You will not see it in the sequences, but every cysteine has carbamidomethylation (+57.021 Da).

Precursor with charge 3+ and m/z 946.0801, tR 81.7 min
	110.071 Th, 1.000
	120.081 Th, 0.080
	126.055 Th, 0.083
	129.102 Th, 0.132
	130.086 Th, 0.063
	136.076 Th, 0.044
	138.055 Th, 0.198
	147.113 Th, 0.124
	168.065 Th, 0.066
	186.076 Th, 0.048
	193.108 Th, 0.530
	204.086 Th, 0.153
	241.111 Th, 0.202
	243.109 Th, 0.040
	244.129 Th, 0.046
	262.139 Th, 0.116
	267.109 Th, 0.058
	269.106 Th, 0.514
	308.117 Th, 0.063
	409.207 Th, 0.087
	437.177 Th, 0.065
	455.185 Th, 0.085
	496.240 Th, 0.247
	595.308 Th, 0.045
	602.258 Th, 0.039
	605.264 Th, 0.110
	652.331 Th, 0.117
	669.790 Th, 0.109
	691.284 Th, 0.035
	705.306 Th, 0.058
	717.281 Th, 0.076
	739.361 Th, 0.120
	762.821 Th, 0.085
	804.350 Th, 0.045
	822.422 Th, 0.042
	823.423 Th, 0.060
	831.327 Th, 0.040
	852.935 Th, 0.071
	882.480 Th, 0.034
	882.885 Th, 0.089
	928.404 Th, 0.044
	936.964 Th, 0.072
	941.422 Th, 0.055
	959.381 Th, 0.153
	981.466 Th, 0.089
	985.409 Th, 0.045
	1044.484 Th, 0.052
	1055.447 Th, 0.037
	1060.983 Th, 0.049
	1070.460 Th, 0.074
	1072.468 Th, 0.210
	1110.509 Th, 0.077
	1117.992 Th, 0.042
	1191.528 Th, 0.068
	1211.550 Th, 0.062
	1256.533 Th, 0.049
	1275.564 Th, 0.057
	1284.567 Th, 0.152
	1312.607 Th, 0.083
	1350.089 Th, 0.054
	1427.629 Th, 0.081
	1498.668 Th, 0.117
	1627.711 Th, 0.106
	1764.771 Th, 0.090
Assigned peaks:
y1 +K	147.11
y2 +D	262.14
y3 +F	409.21
y4 +S	496.24
y5 +V	595.31
y6 +G	652.33
y7 +S	739.36
y9 +NQ	981.47
y10 +E	1110.51
y11 +T	1211.55
y12 +T	1312.61
y13 +D	1427.63
y14 +A	1498.67
y15 +E	1627.71
y16 +H	1764.77
y16^2	882.89
y20^2	1117.99
y21^2 +F	1191.53
y22^2 +W	1284.57
y23^2 +M	1350.09
b2 +HM	269.11
b3 +W	455.19
b4 +F	602.26
b5 +D	717.28
b6 +N	831.33
b7 +Q	959.38
b8 +I	1072.47
b9^2 +H	605.26
b10^2 +E	669.79
b11^2 +A	705.31
b12^2 +D	762.82
b16^2	985.41
y1-H2O	129.10
y1-NH3	130.09
y2-H2O	244.13
y22-H2O^2	1275.56
b3-H2O	437.18
b8-NH3	1055.45
a2	241.11
internal NQ	243.11
internal HE	267.11
imm. H	110.07
imm. F	120.08
Proposed peptides: {"HMWFDNQIHEADTTENQSGVSFDK": "high, 99%"}
Modifications: none | Formula: C122H174N34O43S | Theoretical neutral mass: 2835.2195 Da | Precursor error: -0.4 ppm | Intensity explained: 74% | Backbone bonds with an ion: 23 of 23 | Protein's organism: Bos taurus | Stretches of unproven order: none

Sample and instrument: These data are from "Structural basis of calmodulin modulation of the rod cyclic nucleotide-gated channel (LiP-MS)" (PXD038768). In terms of species, the sample is from Bos taurus. Recorded for this sample: material: rod outer segment membranes. Peptides were generated by digestion with trypsin. The mass spectrometer used was Orbitrap Exploris 480, with HCD as the fragmentation method.